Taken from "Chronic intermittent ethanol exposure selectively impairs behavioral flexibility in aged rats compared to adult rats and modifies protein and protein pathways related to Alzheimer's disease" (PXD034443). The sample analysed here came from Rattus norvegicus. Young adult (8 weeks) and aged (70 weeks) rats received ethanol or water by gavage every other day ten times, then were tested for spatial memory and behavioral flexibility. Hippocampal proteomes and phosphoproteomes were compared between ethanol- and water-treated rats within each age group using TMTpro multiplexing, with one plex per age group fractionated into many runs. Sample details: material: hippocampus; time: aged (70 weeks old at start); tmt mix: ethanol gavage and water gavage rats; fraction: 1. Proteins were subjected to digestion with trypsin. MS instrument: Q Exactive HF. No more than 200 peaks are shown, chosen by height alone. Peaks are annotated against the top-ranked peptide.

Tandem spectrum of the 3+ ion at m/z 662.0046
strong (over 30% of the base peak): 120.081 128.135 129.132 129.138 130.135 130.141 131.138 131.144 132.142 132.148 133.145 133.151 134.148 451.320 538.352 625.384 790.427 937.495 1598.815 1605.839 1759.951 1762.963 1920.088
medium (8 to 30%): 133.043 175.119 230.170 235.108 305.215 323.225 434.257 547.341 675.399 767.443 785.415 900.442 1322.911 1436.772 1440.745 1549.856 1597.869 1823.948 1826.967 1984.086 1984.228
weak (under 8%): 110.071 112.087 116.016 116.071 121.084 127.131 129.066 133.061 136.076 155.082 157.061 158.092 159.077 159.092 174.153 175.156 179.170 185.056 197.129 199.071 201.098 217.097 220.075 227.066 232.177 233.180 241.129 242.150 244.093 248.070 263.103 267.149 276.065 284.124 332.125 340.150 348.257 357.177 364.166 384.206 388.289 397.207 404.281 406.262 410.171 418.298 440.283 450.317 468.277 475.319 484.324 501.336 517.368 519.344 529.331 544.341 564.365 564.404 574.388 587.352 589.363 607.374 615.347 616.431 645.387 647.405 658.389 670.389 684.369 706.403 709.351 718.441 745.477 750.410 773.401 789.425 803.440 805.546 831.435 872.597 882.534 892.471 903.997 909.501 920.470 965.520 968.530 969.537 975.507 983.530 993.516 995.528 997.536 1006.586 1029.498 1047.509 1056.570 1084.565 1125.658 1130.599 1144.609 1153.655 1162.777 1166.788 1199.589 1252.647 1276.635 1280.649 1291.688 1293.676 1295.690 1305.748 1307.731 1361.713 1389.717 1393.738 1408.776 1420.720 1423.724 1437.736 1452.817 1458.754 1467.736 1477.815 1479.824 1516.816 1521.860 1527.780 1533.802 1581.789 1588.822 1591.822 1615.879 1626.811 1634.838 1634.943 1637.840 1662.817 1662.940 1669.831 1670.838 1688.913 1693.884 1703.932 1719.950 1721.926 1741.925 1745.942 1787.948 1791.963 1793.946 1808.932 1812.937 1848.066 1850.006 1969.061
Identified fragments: 451.320 is y(1) +K[+304.2071]; 538.352 is y(2) +S; 625.384 is y(3) +S; 785.415 is y(4) +C[+57.0215]; 900.442 is y(5) +D; 1047.509 is y(6) +F; 434.257 is b(1) +[+304.2071]-E; 547.341 is b(2) +I; 675.399 is b(3) +Q; 790.427 is b(4) +D; 937.495 is b(5) +F; 1084.565 is b(6) +F; 1199.589 is b(7) +D; 607.374 is y(3)-18; 384.206 is y(4)-18(2+); 1029.498 is y(6)-18; 529.331 is b(2)-18; 773.401 is b(4)-17; 920.470 is b(5)-17; 406.262 is a(1); 519.344 is a(2); 647.405 is a(3); 909.501 is a(5); 1056.570 is a(6); 357.177 is int(IQD); 410.171 is int(DFF); 120.081 is immonium F; 133.043 is immonium C(cam); 305.215 is whole tag; 127.131 is reporter; 128.135 is reporter; 129.132 is reporter; 129.138 is reporter; 130.135 is reporter; 130.141 is reporter; 131.138 is reporter; 131.144 is reporter; 132.142 is reporter; 132.148 is reporter; 133.145 is reporter; 133.151 is reporter; 134.148 is reporter; 121.084 is immonium F isotope
Shortlist:
1) [+304.2071]-EIQDFFDC[+57.0215]SSK[+304.2071] - 0.99
Modified residues: a TMTpro tag on the N-terminus, carbamidomethylation on C8 and a TMTpro tag on K11
Chemical formula: C75[13C]14H136N16[15N]4O28S
Calculated mass: 1982.9905 Da
Mass error: +0.8 ppm
Bonds covered: 10 of 10
Source protein: Coiled-coil-helix-coiled-coil-helix domain containing 1 (Chchd1, A6KKP9)
Organism: Rattus norvegicus
Observed mass: 1982.992 Da